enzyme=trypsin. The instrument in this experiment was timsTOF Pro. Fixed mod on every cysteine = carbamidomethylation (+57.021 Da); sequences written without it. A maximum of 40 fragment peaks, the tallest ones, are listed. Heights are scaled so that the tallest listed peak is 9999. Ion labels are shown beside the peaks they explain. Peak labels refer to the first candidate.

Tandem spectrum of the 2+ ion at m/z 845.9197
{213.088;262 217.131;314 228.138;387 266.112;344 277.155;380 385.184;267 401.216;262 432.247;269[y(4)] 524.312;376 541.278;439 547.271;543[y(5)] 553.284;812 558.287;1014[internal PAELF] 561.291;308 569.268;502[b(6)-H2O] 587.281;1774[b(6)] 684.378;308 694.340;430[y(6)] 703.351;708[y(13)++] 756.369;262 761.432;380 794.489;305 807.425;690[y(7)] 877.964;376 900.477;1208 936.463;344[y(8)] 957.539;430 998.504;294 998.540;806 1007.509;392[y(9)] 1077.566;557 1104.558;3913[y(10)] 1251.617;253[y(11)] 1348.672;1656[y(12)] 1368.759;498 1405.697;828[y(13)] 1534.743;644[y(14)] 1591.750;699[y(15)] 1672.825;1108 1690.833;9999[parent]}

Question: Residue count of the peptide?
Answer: It contains 16 residues.

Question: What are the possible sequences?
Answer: VGEGPFPAELFDEVGK
How sure: very strong, 99%
Also possible: none

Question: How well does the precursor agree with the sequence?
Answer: Against the calculated m/z of 845.9198, the error is -0.1 ppm.

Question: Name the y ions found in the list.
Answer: y4, y5, y6, y7, y8, y9, y10, y11, y12, y13, y14 and y15.

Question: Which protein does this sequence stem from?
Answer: Adenylosuccinate synthetase (purA, B8H3C9), residues 271 to 286.